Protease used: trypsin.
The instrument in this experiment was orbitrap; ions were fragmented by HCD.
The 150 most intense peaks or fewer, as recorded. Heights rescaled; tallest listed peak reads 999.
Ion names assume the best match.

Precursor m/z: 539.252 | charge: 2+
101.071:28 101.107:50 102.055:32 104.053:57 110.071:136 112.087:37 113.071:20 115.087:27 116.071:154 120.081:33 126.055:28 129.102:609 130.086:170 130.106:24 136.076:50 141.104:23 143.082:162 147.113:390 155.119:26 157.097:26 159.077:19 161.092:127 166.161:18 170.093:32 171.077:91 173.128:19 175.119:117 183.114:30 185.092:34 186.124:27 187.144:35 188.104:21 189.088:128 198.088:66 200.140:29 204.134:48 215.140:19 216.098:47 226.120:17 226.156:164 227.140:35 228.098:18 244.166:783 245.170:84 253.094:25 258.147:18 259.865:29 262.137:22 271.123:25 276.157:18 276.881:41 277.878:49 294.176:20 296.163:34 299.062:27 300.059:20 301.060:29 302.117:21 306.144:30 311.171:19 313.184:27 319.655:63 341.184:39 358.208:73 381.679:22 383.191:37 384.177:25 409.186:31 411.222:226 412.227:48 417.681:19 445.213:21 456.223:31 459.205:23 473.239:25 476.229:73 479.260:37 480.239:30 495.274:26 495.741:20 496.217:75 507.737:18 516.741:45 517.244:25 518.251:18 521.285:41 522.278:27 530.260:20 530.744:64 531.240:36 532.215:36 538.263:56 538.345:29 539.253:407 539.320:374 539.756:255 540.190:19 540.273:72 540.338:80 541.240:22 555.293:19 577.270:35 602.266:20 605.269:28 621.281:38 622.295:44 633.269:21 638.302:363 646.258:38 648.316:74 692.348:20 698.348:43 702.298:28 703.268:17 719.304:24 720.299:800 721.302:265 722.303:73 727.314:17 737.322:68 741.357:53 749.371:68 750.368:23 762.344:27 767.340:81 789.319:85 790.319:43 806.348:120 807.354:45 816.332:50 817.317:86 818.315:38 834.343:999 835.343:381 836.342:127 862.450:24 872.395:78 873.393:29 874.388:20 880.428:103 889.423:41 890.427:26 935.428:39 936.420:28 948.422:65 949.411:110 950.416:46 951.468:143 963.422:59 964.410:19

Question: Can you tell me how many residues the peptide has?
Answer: It has 9 residues.

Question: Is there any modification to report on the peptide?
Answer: Negative.

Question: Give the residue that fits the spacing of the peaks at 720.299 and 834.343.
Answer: It works out to 114.044, which fits asparagine (N) (residue mass 114.043).

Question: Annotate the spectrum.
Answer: 101.11 is imm. K, 102.06 is imm. E, 104.05 is imm. M, 112.09 is imm. R-17, 129.10 is y1-18, 130.09 is y1-17, 130.11 is y1-18 iso1, 147.11 is y1, 161.09 is a2, 171.08 is b2-18, 189.09 is b2, 226.16 is y2-18, 227.14 is y2-17, 244.17 is y2, 245.17 is y2 iso1, 302.12 is b3-18, 341.18 is y3-17, 358.21 is y3, 445.21 is y7(2+), 459.21 is b4-17, 473.24 is y4, 476.23 is b4, 495.74 is y8(2+), 530.74 is precursor-17(2+), 532.22 is MRED internal, 539.25 is precursor(2+), 539.76 is precursor(2+) iso1, 605.27 is b5, 703.27 is b6-17, 720.30 is b6, 721.30 is b6 iso1, 722.30 is b6 iso2, 741.36 is y6-17, 806.35 is a7, 807.35 is a7 iso1, 816.33 is b7-18, 817.32 is b7-17, 818.32 is b7-17 iso1, 834.34 is b7, 835.34 is b7 iso1, 836.34 is b7 iso2, 872.40 is y7-17, 873.39 is y7-17 iso1, 889.42 is y7, 890.43 is y7 iso1

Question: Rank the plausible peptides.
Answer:
1) STMREDNPK | almost certain

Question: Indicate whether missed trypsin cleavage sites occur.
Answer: 1 found, after R4.